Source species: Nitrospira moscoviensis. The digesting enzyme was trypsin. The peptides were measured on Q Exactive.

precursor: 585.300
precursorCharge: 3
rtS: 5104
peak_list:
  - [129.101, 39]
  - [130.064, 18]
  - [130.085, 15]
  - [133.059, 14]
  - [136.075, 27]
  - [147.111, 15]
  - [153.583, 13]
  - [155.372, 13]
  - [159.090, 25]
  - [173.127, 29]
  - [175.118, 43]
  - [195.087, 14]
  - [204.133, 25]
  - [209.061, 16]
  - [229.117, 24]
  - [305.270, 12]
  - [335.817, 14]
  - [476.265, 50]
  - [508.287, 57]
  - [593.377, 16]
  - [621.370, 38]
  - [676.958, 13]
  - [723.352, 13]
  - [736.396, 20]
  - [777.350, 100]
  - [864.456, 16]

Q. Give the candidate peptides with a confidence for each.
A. HGVTLIDQIGEDIGMR (confident, 99%)

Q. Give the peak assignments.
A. {"777.350": "y(7)", "508.287": "b(5)", "476.265": "y(4)", "175.118": "y(1)", "621.370": "b(6)", "229.117": "ID internal", "736.396": "b(7)", "864.456": "b(8)", "593.377": "a(6)", "195.087": "b(2)", "153.583": "y(2)++"}